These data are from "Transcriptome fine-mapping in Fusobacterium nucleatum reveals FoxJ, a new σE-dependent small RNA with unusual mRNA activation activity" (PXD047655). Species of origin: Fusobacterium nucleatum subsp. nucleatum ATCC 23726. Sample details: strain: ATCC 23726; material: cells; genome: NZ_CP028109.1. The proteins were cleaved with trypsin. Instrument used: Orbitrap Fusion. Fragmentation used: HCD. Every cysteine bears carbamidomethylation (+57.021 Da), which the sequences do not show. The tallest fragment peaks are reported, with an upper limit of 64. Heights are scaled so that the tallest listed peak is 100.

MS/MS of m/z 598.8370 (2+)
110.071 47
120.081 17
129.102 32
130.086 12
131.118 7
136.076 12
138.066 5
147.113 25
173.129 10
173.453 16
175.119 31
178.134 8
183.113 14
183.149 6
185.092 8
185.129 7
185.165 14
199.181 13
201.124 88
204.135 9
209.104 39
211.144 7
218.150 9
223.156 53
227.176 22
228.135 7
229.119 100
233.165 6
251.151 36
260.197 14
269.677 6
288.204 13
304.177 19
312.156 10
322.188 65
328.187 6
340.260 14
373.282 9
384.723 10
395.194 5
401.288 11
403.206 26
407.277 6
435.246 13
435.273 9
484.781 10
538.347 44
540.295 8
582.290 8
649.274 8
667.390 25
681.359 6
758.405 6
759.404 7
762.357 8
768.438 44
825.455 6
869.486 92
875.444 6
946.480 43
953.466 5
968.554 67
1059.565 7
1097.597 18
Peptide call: VEVTTEHLLR
Estimated probability: 0.99
Modifications: none
Elemental formula: C52H89N15O17
Backbone bonds with an ion: 9 of 9
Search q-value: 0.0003
Peak assignments: 229.12 b2 | 869.49 y7 | 201.12 a2 | 968.55 y8 | 110.07 imm(H) | 538.35 y4 | 768.44 y6 | 175.12 y1 | 667.39 y5 | 227.18 int. LL | 1097.60 y9 | 435.25 y7(2+) | 199.18 int. LL-CO | 288.20 y2 | 401.29 y3 | 484.78 y8(2+) | 384.72 y6(2+) | 540.30 y9-H2O(2+) | 328.19 b3
Probable co-eluting peptide: HIAIIMDGNGR, charge 2, m/z 598.81; its peaks: 251.15 b2 | 322.19 b3 | 403.21 y4 | 435.27 b4 | 649.27 y6 | 762.36 y7 | 875.44 y8 | 946.48 y9 | 1059.57 y10